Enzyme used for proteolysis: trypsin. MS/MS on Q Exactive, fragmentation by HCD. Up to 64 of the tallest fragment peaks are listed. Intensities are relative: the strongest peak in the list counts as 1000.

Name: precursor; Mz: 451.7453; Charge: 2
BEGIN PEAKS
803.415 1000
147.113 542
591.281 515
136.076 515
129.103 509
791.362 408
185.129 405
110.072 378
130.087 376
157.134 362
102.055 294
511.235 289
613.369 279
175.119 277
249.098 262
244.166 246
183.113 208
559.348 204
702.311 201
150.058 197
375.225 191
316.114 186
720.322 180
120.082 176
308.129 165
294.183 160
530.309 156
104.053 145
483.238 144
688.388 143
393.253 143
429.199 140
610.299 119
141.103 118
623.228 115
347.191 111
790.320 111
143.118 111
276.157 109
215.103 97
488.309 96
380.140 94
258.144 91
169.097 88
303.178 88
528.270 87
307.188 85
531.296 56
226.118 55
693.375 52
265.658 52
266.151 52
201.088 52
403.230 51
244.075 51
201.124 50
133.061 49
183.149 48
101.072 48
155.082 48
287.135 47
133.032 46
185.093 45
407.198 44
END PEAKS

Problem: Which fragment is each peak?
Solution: imm. E = 102.055 | y1-H2O = 129.103 | y1-NH3 = 130.087 | y1 = 147.113 | b2 = 215.103 | y2-H2O = 258.144 | y2 = 276.157 | DEA internal = 316.114 | y3 = 375.225 | DEAL internal = 429.199 | y4 = 488.309 | b5 = 528.270 | y5 = 559.348 | y6 = 688.388 | y7 = 803.415

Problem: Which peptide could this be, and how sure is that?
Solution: VDEALVEK (confident, 99%)

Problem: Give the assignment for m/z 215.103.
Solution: Assignment for m/z 215.103: b2, i.e. the first 2 residues (VD), charge 1+.

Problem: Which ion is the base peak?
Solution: The identity of the m/z 803.415 peak is y7: the last 7 residues (DEALVEK), charge 1+.